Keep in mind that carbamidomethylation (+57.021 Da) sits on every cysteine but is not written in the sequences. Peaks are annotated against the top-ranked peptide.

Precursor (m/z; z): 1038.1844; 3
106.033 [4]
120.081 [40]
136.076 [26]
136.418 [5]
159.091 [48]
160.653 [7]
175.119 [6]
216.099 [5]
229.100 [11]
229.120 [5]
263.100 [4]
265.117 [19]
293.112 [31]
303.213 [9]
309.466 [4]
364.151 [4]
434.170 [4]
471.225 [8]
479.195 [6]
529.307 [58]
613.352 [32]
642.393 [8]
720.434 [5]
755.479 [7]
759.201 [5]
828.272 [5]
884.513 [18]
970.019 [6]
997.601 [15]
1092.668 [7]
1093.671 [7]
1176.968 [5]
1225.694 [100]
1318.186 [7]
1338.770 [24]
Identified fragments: y1 +R = 175.12, y2 +K = 303.21, y4 +PE = 529.31, y5 +I = 642.39, y6 +L = 755.48, y7 +E = 884.51, y8 +L = 997.60, y10 +PM = 1225.69, y10++ = 613.35, y11 +L = 1338.77, b2 +YE = 293.11, b3 +W = 479.20, a2 = 265.12, int. SQ = 216.10, int. PM = 229.10, int. DF = 263.10, int. FTD = 364.15, int. PMLE = 471.23, immonium F = 120.08, immonium Y = 136.08, immonium W = 159.09
Potential peptides:
  YEWSQEEAAGFTDFLLPMLELIPEKR, very likely, 90%
Modified residues: none
Molecular formula: C144H214N32O43S
Monoisotopic mass: 3111.5263 Da
Precursor error: +1.6 ppm
Intensity explained: 86%
Neutral mass: 3111.531 Da
Residues the ladder does not order: Y1-E2, S4-L15, P17-M18, P23-E24

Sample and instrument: In terms of species, the sample is from Homo sapiens. Conditions of this sample: material: ejaculated spermatozoa. Proteins were cut into peptides with trypsin. Precursor fragmentation: HCD.